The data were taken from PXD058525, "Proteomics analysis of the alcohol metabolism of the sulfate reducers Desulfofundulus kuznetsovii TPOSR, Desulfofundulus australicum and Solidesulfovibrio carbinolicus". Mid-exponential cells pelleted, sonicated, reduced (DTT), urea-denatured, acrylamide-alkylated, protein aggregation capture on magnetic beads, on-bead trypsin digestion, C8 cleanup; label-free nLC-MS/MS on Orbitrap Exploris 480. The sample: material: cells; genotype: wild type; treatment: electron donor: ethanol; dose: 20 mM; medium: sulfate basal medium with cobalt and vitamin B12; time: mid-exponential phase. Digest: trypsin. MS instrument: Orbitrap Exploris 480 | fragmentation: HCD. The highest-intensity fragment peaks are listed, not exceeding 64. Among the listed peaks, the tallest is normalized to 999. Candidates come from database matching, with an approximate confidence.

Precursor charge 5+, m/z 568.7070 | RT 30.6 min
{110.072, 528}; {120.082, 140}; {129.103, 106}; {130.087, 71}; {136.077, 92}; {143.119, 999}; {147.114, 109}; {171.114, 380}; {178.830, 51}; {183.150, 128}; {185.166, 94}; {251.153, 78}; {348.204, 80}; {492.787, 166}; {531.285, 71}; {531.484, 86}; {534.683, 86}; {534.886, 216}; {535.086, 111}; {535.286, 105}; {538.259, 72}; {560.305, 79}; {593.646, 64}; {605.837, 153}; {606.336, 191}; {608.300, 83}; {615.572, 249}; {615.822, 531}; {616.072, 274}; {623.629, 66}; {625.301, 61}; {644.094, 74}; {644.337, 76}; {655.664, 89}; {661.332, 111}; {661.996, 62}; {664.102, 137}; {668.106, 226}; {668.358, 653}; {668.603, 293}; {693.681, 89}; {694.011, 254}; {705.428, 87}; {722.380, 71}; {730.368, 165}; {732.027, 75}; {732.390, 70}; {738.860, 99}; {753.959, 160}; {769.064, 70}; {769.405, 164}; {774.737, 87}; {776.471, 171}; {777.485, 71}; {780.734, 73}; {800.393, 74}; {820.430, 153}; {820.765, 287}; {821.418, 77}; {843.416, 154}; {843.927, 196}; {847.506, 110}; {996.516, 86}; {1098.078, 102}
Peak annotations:
110.072 H immonium
120.082 F immonium
129.103 y1-H2O
130.087 y1-NH3
136.077 Y immonium
143.119 a2
147.114 y1
171.114 b2
348.204 internal PIH
492.787 y9²⁺
534.683 y23⁵⁺
534.886 y23⁵⁺ 13C
535.086 y23⁵⁺ 13C2
535.286 y23⁵⁺ 13C3
605.837 y11²⁺
606.336 b11²⁺
705.428 y6
732.390 y13-H2O²⁺
774.737 y20³⁺
776.471 y7
820.430 y21³⁺
820.765 y21³⁺ 13C
847.506 y8
996.516 y17²⁺
Best candidate: AVPIHQTTSYLFRDPEHAANLFALK (highly likely, 90%)
PTMs: none; Elemental formula: C131H199N35O36; Bond coverage: 11 of 24; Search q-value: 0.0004; Protein: O-acetylhomoserine aminocarboxypropyltransferase (C3Y92_16640, A0A4V0YR70)